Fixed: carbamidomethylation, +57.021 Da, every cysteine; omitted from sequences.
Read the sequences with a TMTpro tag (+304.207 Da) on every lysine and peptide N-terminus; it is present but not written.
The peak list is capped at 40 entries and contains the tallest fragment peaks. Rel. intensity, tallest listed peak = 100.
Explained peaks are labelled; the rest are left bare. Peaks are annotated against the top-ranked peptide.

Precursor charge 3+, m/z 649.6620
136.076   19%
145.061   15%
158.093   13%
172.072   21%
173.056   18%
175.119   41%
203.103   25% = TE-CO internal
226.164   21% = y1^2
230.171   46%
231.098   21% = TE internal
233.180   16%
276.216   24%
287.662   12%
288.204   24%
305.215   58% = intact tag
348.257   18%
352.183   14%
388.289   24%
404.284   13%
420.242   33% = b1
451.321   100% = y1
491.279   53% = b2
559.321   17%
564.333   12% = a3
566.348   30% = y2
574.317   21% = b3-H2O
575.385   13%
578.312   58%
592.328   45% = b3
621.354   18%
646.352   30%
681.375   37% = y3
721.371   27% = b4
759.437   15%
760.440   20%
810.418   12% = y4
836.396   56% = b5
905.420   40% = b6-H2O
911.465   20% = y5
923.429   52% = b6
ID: DATEDSITEDDK
Conf.: 99%
Modifications: only the fixed ones
Precursor error: +1.5 ppm
Matched intensity: 58%
Stretches of unproven order: none

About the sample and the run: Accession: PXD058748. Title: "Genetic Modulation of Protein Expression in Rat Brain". The biological material was derived from Rattus norvegicus. Experimental condition: material: whole brain. For digestion, trypsin was used. The fragmentation method was HCD, and the measurements were made on Orbitrap Fusion.